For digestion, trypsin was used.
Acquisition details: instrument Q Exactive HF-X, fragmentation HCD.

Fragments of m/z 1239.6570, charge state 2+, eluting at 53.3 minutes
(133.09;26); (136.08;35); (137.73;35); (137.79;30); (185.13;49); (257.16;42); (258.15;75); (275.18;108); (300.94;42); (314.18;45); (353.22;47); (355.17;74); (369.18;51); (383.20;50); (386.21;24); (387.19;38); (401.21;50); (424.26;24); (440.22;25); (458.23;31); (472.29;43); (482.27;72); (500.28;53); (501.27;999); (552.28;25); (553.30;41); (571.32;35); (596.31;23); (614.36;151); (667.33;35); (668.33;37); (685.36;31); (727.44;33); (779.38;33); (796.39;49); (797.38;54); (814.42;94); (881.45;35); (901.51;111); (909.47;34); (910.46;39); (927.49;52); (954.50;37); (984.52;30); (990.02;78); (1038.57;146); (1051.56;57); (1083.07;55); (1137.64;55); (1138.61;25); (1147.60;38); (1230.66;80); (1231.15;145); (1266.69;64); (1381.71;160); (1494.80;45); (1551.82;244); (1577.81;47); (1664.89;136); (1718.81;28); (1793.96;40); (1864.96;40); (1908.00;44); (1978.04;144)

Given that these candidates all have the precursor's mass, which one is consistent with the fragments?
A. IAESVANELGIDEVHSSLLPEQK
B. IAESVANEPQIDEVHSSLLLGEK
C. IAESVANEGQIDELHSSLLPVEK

IAESVANELGIDEVHSSLLPEQK, choice A.

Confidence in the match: near certain, 99%
Assignments: 185.13 (b2), 257.16 (y2-H2O), 258.15 (y2-NH3), 275.18 (y2), 314.18 (b3), 355.17 (PEQ internal), 383.20 (b4-H2O), 386.21 (y3-H2O), 387.19 (y3-NH3), 401.21 (b4), 472.29 (a5), 482.27 (b5-H2O), 500.28 (b5), 501.27 (y4), 553.30 (b6-H2O), 571.32 (b6), 614.36 (y5), 668.33 (b7-NH3), 685.36 (b7), 727.44 (y6), 797.38 (b8-NH3), 901.51 (y8), 910.46 (b9-NH3), 927.49 (b9), 954.50 (y17(2+)), 984.52 (b10), 990.02 (y18(2+)), 1038.57 (y9), 1083.07 (y20(2+)), 1137.64 (y10), 1147.60 (y21(2+)), 1230.66 (prec-H2O(2+)), 1231.15 (prec-NH3(2+)), 1266.69 (y11), 1381.71 (y12), 1494.80 (y13), 1551.82 (y14), 1577.81 (b15), 1793.96 (y16), 1864.96 (b18), 1908.00 (y17), 1978.04 (b19)